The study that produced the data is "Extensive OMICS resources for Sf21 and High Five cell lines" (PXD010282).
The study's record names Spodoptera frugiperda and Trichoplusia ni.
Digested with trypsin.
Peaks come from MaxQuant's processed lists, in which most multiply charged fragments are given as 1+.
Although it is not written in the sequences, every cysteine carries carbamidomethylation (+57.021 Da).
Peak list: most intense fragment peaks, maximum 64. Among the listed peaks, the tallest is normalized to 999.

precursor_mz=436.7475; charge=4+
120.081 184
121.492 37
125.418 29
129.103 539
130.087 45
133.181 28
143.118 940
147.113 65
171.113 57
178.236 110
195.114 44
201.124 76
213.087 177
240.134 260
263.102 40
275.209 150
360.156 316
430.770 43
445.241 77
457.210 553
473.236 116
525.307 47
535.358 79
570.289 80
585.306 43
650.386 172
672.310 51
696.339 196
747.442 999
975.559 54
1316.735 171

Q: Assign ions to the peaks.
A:
147.11 → y(1) +K
275.21 → y(2) +K
535.36 → y(4) +FI
650.39 → y(5) +D
747.44 → y(6) +P
430.77 → y(7)²⁺ +L
975.56 → y(8) +D
1316.74 → y(11) +PPF
171.11 → b(2) +GI
525.31 → b(5) +EKP
129.10 → y(1)-H2O
130.09 → y(1)-NH3
143.12 → a(2)
195.11 → internal-PP
213.09 → internal-PD
263.10 → internal-FD
360.16 → internal-PFD
457.21 → internal-PPFD
120.08 → imm(F)

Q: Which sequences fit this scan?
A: GIEKPPFDLPDFIKK
Probability correct: 99%

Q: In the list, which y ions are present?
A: y1, y2, y4, y5, y6, y7, y8 and y11.